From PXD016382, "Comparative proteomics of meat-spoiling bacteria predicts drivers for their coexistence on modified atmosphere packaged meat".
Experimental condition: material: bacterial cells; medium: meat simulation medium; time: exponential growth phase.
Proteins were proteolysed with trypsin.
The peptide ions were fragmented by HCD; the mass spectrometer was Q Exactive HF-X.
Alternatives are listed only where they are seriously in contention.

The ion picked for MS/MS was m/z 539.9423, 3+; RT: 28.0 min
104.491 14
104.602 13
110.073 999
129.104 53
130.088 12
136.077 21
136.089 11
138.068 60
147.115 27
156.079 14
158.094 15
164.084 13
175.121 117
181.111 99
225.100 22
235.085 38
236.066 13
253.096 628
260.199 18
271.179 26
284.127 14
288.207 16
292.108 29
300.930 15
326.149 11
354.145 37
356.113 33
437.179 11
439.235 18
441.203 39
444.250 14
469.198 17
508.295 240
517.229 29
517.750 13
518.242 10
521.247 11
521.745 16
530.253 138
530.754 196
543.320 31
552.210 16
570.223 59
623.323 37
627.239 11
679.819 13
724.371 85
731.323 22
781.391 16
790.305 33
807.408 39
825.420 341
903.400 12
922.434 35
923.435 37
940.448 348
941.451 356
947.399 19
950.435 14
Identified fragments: 147.12 -> y1, 260.20 -> y2, 543.32 -> y5, 444.25 -> y8^2, 517.23 -> b5, 731.32 -> b7, 947.40 -> b9, 129.10 -> y1-H2O, 130.09 -> y1-NH3, 164.08 -> b3-H2O^2
ID: RMGGDVDSEKPGEIK
P(correct): 0.90
Formula: C66H112N20O25S
Mass error: +13.7 ppm
Share of listed intensity explained: 5%
Backbone bonds with an ion: 6 of 14
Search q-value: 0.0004
Source protein: UDP-N-acetylglucosamine 1-carboxyvinyltransferase (murA, A0A9Q3SYM9)
Location: 342-356
Organism: Leuconostoc gasicomitatum
Neutral mass: 1616.805 Da
Order not shown by the fragments: R1-D5, V6-D7, S8-E9, P11-E13
Probable second peptide in the scan: HDTTDGYIR [z=2] - 175.12 -> y1, 253.10 -> b2, 288.21 -> y2, 354.15 -> b3, 508.30 -> y4, 570.22 -> b5, 623.32 -> y5, 724.37 -> y6, 790.31 -> b7, 825.42 -> y7, 903.40 -> b8, 940.45 -> y8